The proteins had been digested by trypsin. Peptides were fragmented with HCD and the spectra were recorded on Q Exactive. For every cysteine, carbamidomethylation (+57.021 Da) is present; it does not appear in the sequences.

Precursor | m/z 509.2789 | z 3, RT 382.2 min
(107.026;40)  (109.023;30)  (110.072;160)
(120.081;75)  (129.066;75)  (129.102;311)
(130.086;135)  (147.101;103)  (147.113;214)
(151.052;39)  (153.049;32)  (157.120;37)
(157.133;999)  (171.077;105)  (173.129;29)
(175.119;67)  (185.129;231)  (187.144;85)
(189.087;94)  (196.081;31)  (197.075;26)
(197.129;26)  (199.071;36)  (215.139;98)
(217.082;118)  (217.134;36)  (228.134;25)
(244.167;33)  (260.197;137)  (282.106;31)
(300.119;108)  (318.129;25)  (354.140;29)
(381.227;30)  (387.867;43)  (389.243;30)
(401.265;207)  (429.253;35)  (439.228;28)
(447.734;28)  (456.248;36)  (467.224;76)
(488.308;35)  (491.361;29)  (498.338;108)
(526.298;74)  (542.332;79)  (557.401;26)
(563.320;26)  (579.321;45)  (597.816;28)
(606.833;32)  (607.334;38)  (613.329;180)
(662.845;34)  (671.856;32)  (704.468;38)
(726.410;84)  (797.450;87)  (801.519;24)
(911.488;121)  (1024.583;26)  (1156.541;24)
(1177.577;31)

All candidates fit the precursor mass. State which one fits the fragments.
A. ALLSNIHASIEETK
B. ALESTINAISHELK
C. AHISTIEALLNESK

B
Matching b and y ions: 2 for A, 13 for B and 1 for C.

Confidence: 99%
Assigned peaks: 110.072 imm H | 129.102 y1-H2O | 130.086 y1-NH3 | 147.113 y1 | 157.133 a2 | 171.077 int ST-H2O | 185.129 b2 | 187.144 int TI-CO | 189.087 int ST | 197.129 int TI-H2O | 199.071 int ES-H2O | 215.139 int TI | 217.082 int ES | 228.134 int IN | 260.197 y2 | 300.119 int EST-H2O | 318.129 int EST | 354.140 int SHE | 389.243 y3 | 447.734 y8-NH3^2 | 456.248 y8^2 | 467.224 int ISHE | 526.298 y4 | 563.320 y10^2 | 597.816 y11-H2O^2 | 606.833 y11^2 | 607.334 y11^2 iso1 | 613.329 y5 | 662.845 y12-NH3^2 | 726.410 y6 | 797.450 y7 | 911.488 y8 | 1024.583 y9